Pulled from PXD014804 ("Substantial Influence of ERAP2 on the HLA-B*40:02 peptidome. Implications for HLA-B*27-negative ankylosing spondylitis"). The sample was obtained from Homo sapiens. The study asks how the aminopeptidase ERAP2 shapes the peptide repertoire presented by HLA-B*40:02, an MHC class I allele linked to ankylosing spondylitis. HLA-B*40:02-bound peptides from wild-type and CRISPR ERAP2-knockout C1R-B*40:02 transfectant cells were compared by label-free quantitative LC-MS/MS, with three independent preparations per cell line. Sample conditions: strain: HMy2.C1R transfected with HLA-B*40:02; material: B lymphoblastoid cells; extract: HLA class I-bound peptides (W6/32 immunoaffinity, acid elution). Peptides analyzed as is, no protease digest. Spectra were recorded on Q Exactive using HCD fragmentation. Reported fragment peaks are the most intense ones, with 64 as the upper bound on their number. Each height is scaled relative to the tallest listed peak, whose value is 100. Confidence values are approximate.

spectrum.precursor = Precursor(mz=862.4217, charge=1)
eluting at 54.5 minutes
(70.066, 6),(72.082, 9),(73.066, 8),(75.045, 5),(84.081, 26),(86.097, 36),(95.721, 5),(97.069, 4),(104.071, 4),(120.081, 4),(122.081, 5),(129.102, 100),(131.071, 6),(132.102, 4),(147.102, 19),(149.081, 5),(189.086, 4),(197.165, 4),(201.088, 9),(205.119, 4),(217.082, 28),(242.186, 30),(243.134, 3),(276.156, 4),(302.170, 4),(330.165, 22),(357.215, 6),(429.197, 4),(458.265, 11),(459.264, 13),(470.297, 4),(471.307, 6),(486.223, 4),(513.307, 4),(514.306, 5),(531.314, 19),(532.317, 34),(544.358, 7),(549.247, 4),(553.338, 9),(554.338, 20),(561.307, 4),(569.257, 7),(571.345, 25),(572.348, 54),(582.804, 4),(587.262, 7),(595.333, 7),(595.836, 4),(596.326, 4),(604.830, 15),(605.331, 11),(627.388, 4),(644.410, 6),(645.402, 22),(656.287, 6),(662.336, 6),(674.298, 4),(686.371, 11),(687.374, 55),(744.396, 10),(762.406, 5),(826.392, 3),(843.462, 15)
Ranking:
1. AELDGTSGL, 0.90
Modified residues: none
Chemical formula: C35H59N9O16
Theoretical neutral mass: 861.4080 Da
Protein match: ADP-ribosylation factor-like protein 13B (ARL13B, Q3SXY8)
Protein's organism: Homo sapiens
Measured neutral mass: 861.414 Da
Residues whose order the peaks leave open: A1-E2
Assignments:
86.097: Imm-L/I
132.102: y1
201.088: b2
276.156: y3
429.197: b4
486.223: b5
549.247: y6
569.257: b6-H2O
587.262: b6
656.287: b7-H2O
662.336: y7
674.298: b7